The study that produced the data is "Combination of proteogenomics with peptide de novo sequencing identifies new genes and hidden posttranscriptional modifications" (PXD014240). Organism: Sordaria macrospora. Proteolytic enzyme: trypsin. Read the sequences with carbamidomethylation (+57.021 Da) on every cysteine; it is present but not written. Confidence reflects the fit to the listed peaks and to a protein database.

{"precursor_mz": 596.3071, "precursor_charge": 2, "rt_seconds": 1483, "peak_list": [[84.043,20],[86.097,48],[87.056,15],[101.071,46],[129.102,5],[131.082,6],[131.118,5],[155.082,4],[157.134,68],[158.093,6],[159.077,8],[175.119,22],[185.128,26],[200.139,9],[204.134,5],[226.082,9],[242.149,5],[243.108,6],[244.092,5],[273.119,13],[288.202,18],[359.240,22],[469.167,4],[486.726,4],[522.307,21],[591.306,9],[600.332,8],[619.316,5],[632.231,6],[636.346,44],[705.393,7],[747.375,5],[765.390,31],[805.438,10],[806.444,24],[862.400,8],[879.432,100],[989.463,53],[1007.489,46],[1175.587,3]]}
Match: ALQNENYALR 0.99
Molecular formula: C51H82N16O17
Theoretical neutral mass: 1190.6044 Da
Backbone bonds with an ion: 8 of 9
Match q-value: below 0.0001
Protein's organism: Sordaria macrospora
Assigned peaks: 175.119 (y1), 288.202 (y2), 359.240 (y3), 522.307 (y4), 636.346 (y5), 765.390 (y6), 879.432 (y7), 1007.489 (y8), 185.128 (b2), 158.093 (y1-NH3), 619.316 (y5-NH3), 747.375 (y6-H2O), 862.400 (y7-NH3), 157.134 (a2), 226.082 (NE-H2O internal), 242.149 (LQ internal), 243.108 (QN internal), 244.092 (NE internal), 84.043 (E-H2O immonium), 86.097 (L/I immonium), 87.056 (N immonium), 101.071 (Q immonium)
Probable second peptide in the scan: SANITISNSVGK, 2+, precursor 595.82. Ions: 159.077 (b2), 204.134 (y2), 273.119 (b3), 591.306 (y6), 600.332 (b6), 805.438 (y8)